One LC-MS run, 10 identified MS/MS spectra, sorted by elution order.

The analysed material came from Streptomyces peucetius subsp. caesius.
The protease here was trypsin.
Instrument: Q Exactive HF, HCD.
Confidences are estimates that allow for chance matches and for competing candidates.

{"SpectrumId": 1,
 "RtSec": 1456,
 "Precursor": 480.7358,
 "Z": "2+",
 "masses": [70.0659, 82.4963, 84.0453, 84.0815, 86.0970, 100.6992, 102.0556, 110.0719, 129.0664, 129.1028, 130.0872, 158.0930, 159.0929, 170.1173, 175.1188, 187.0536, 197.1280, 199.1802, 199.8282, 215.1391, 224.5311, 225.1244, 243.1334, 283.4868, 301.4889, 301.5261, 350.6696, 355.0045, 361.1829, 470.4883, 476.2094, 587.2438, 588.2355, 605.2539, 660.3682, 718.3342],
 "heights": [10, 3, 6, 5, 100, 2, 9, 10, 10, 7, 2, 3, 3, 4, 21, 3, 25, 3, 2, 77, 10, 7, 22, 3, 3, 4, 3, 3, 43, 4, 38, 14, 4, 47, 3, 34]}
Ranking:
  EILEDGER (0.99)
Matched peaks:
86.10 L/I immonium
215.14 a2
605.25 y5
361.18 y3
476.21 y4
718.33 y6
243.13 b2
175.12 y1
587.24 y5-H2O
102.06 a1
225.12 b2-H2O
84.05 E-H2O immonium
158.09 y1-NH3
350.67 y6-H2O++

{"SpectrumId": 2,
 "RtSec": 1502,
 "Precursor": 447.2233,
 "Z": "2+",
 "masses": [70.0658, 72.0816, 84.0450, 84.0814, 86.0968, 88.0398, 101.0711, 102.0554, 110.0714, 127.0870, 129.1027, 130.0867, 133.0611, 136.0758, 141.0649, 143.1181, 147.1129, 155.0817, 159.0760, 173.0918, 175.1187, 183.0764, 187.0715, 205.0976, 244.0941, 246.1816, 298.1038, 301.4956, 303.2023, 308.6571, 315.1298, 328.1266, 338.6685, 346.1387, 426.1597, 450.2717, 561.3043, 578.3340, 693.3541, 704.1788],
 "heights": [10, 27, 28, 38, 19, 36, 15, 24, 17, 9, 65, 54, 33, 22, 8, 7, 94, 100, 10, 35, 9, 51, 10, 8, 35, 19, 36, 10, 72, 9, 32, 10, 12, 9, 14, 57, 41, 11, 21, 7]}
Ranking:
  EADQFGVK (0.99)
Matched peaks:
147.11 y1
303.20 y3
129.10 y1-H2O
450.27 y4
130.09 y1-NH3
183.08 b2-H2O
561.30 y5-NH3
84.08 K-NH3 immonium
298.10 b3-H2O
88.04 D immonium
244.09 DQ internal
173.09 a2
315.13 ADQ internal
84.05 E-H2O immonium
72.08 V immonium
102.06 a1
693.35 y6
246.18 y2
101.07 Q immonium
426.16 b4-H2O
338.67 y6-NH3++
578.33 y5
159.08 AD-CO internal
187.07 AD internal
205.10 FG internal

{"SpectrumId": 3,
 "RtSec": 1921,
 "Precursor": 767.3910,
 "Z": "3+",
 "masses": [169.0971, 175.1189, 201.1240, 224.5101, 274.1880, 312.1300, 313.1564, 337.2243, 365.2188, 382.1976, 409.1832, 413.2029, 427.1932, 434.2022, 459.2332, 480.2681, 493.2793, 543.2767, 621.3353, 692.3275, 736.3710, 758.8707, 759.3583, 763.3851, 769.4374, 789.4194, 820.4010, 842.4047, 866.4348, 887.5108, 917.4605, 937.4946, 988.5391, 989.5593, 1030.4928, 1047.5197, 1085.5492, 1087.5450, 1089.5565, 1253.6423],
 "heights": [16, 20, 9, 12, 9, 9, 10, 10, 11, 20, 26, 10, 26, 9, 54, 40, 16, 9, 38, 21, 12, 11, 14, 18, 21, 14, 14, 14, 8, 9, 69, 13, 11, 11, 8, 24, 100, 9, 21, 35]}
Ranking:
  GGPSGAPGPLGAQPAPAPGPGEPHAR (0.90)
Matched peaks:
1085.55 y11
917.46 y9
459.23 y9++
480.27 y4
1253.64 y13
409.18 b6-H2O
427.19 b6
1047.52 b13
175.12 y1
382.20 y7++
763.39 y7
493.28 PGPLGA internal
169.10 AP internal
820.40 y8
937.49 y20++
365.22 PGPL internal
543.28 y11++
1030.49 b13-NH3

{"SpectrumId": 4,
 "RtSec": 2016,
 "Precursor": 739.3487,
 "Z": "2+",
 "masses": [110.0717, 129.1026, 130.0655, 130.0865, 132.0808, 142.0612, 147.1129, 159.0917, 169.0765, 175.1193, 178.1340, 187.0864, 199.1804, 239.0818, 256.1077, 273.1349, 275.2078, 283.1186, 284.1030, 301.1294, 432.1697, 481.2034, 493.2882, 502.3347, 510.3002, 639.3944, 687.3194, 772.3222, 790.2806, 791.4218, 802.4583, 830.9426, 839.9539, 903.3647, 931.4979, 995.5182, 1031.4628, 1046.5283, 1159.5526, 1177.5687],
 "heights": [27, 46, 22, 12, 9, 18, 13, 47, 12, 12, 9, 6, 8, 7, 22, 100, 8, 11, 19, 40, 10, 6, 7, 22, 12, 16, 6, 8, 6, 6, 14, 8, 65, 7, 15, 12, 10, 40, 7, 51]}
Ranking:
  NWMDEYHGGLKK (0.99)
Matched peaks:
273.13 a2
1177.57 y10
159.09 W immonium
129.10 y1-H2O
301.13 b2
1046.53 y9
110.07 H immonium
502.33 y5
284.10 b2-NH3
639.39 y6
931.50 y8
802.46 y7
147.11 y1
130.09 y1-NH3
283.12 b2-H2O
432.17 b3
275.21 y2
1159.55 y10-H2O

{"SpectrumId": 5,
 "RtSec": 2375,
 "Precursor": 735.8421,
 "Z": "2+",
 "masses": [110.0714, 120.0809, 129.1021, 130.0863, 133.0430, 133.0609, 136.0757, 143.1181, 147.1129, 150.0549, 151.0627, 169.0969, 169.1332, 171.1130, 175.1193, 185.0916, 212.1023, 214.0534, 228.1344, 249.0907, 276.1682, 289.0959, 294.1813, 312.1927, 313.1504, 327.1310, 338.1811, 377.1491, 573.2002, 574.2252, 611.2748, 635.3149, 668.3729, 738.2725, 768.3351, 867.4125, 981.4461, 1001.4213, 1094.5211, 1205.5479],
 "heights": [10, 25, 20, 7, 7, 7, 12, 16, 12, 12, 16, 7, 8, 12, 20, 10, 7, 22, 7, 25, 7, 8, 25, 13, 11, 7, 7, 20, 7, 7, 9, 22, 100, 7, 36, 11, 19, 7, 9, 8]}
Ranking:
  TM[Oxidation]QLNVGGNMDFK (0.99)
Matched peaks:
768.34 y7
249.09 b2
120.08 F immonium
294.18 y2
377.15 b3
129.10 y1-H2O
981.45 y9
147.11 y1
313.15 b3-CH4SO
185.09 b2-CH4SO
1094.52 y10
130.09 y1-NH3
276.17 y2-H2O

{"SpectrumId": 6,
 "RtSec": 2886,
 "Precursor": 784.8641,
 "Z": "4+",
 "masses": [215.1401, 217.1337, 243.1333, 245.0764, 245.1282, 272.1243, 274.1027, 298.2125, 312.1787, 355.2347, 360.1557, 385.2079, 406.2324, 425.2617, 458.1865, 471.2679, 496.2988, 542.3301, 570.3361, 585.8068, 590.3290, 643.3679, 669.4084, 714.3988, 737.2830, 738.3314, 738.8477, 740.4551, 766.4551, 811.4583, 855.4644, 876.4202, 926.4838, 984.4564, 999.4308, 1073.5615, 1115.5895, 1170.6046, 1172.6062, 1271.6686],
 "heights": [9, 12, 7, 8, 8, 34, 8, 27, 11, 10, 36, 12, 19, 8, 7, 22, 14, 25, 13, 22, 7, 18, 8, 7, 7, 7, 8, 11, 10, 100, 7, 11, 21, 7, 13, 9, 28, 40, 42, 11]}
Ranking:
  AAEIVNPHSDNADTESADEPFDPAFALHR (0.90)
Matched peaks:
811.46 y7
1170.60 y10
360.16 PFD internal
272.12 b3
585.81 y10++
926.48 y8
406.23 y7++
643.37 y5
496.30 y4
385.21 b4
217.13 PF-CO internal
312.18 y2
1073.56 y9
215.14 EI-CO internal
274.10 SAD internal
245.08 DE internal
245.13 PF internal
425.26 y3
243.13 EI internal
714.40 y6
Further peaks fit a co-eluting peptide: VVVVGPYDAVVPAGAR (2+, m/z 784.95): b3 298.21, y5 471.27, y6 570.34, y7 669.41, y9 855.46, y11 1115.59, y12 1172.61, y13 1271.67

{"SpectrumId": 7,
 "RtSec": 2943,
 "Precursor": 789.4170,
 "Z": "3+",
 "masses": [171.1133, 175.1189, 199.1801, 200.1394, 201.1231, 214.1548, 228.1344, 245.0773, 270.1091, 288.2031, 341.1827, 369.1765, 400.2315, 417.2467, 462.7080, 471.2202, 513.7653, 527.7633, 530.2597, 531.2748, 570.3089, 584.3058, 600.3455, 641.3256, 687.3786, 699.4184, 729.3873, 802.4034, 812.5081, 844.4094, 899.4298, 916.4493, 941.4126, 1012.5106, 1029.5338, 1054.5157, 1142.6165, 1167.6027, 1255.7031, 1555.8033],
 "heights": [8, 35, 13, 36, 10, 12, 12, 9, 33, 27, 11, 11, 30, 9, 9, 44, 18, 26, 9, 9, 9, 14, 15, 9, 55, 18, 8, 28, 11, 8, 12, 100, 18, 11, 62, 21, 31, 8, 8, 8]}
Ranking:
  GLPQDVSKGDQVLINDGNVELR (0.90)
Matched peaks:
916.45 y8
1029.53 y9
687.38 y6
200.14 QV-CO internal
175.12 y1
1142.62 y10
802.40 y7
288.20 y2
899.43 y8-NH3
228.13 QV internal
1012.51 y9-NH3
417.25 y3
171.11 b2

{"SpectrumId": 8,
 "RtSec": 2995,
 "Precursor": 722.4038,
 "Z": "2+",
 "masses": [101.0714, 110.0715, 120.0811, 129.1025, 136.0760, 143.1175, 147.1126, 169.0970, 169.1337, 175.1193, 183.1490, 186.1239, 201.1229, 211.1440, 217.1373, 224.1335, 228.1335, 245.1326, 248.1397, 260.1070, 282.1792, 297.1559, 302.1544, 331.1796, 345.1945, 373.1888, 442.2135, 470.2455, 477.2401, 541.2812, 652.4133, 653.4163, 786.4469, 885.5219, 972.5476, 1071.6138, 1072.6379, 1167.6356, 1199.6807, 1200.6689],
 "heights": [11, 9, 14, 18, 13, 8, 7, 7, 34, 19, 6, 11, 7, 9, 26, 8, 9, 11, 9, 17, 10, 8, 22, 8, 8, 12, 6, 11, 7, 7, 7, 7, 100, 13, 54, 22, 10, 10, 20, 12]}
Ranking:
  LMGAVSVPLVTSNR (0.99)
Matched peaks:
786.45 y7
972.55 y9
217.14 a2
1071.61 y10
302.15 b3
1199.68 y12
175.12 y1
260.11 MGA internal
885.52 y8
373.19 b4
245.13 b2
211.14 PL internal
228.13 GAV internal
345.19 a4
201.12 VT internal
541.28 b6-H2O
477.24 y4
183.15 PL-CO internal

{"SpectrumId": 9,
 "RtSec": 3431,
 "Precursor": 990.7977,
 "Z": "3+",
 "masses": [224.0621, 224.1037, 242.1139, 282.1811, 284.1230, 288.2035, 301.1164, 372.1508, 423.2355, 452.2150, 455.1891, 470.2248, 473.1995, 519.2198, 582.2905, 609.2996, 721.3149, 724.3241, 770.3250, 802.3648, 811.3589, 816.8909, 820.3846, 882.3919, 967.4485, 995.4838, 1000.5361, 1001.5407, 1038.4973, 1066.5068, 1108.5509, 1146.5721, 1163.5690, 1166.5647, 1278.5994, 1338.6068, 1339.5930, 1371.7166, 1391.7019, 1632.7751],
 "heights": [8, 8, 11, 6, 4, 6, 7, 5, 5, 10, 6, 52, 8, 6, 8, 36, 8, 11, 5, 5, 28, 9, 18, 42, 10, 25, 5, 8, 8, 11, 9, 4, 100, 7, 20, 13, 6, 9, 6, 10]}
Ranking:
  GGDKDTFVFAGAGDPGSLDPALASDGETFR (0.99)
Matched peaks:
1163.57 y11
470.22 PGSLD internal
882.39 y8
609.30 y5
811.36 y7
995.48 y9
1278.60 y12
820.38 b8
1338.61 b14
724.32 y6
242.11 PGS internal
1066.51 y10
967.45 b9
1632.78 y16
816.89 y16++
721.31 b7
1038.50 b10
473.20 b5
582.29 y11++
224.10 PGS-H2O internal
1166.56 b12
301.12 GAGD internal
1391.70 y13
282.18 PAL internal
455.19 b5-H2O
802.36 b8-H2O
423.24 y3
284.12 DPA internal

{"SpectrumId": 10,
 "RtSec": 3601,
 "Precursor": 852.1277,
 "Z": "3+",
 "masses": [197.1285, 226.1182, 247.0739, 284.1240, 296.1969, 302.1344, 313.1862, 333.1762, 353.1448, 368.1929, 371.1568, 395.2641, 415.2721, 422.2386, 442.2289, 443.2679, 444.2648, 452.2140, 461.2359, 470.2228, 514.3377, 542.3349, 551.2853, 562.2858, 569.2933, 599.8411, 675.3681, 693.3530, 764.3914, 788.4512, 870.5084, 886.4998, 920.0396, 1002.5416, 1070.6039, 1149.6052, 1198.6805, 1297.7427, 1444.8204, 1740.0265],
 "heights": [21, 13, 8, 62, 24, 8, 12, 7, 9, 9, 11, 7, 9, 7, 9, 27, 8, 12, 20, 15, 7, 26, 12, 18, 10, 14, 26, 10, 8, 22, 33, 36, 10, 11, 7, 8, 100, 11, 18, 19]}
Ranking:
  MDPADSVVPVVFVPSKPVLTETAR (0.90)
Matched peaks:
1198.68 y11
284.12 DPA internal
886.50 y8
870.51 y16++
443.27 PVVF internal
542.33 PVVFV internal
296.20 VVP internal
1740.03 y16
1444.82 y13
470.22 PADSV internal
599.84 y11++
313.19 PSK internal
1297.74 y12
371.16 PADS internal
920.04 y17++
569.29 PADSVV internal
302.13 DSV internal
247.07 b2
1070.60 y20++
395.26 VVPV internal